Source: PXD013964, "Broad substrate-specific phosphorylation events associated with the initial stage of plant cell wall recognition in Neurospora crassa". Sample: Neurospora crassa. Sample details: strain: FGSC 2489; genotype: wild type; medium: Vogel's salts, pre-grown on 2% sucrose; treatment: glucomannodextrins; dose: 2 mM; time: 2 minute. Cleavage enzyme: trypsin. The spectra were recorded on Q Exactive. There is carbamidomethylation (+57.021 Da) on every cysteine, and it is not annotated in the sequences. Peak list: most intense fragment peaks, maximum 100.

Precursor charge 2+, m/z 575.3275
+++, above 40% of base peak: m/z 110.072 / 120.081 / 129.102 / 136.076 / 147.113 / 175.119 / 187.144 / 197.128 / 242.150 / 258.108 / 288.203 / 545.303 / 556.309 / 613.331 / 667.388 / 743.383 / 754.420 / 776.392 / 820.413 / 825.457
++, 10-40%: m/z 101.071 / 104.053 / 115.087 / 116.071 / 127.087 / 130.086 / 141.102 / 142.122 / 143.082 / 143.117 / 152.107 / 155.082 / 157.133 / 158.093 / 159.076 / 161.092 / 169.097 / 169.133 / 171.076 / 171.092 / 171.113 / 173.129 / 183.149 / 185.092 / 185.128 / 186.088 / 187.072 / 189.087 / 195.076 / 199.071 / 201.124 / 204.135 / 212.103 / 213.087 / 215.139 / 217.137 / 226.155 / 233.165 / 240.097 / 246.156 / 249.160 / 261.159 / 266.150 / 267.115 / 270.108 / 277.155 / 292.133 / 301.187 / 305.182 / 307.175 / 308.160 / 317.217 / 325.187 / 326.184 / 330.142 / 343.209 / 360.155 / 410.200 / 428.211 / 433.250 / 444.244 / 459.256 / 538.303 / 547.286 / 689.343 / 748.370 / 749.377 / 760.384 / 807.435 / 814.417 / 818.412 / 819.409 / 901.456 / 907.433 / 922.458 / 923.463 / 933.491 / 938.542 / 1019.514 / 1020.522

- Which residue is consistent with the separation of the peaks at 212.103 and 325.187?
  Measured gap 113.084 versus residue mass 113.084: a match to leucine or isoleucine (L/I).

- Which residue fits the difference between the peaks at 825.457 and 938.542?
  Subtraction gives 113.085, which matches the residue mass of leucine or isoleucine (L/I) (113.084).

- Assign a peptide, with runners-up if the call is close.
  NPLASPNLPAR - 0.90

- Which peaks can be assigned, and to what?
  - 175.119: y1
- 246.156: y2
- 343.209: y3
- 667.388: y6
- 754.420: y7
- 825.457: y8
- 938.542: y9
- 212.103: b2
- 325.187: b3
- 807.435: b8
- 158.093: y1-NH3
- 326.184: y3-NH3
- 277.155: y5-NH3++
- 195.076: b2-NH3
- 307.175: b3-H2O
- 308.160: b3-NH3

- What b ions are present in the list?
  b2, b3 and b8.